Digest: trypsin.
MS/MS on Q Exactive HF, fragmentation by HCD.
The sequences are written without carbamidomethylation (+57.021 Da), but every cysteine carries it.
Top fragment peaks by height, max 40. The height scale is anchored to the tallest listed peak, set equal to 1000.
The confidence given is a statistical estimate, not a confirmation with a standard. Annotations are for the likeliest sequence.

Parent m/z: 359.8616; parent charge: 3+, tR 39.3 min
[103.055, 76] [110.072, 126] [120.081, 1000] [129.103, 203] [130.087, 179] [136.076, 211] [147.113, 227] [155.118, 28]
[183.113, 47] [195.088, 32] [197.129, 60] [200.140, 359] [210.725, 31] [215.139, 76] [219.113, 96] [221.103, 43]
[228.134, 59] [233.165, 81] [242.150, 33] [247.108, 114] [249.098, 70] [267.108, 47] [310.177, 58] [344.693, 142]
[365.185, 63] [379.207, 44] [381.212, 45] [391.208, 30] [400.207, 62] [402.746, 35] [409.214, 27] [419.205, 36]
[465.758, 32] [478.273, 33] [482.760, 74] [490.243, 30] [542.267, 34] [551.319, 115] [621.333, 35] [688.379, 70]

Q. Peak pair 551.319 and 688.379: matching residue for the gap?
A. The peaks are 137.060 apart, matching histidine (H) with residue mass 137.059.

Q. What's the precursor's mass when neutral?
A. The m/z less the proton mass (1.00728), all multiplied by 3, is 1076.563 Da.

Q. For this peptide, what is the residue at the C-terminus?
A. The residue is lysine (K).

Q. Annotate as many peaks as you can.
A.
147.113  y1 +K
310.177  y2 +Y
381.212  y3 +A
551.319  y5 +GL
688.379  y6 +H
344.693  y6 2+
409.214  y7 2+ +E
465.758  y8 2+ +L
129.103  y1-H2O
130.087  y1-NH3
400.207  y7-H2O 2+
233.165  a2
195.088  int. HG
242.150  int. GLA
249.098  int. EH-H2O
267.108  int. EH
379.207  int. HGLA
110.072  H immonium
120.081  F immonium
136.076  Y immonium

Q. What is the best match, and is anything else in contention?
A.
  FLEHGLAYK (firm, 99%)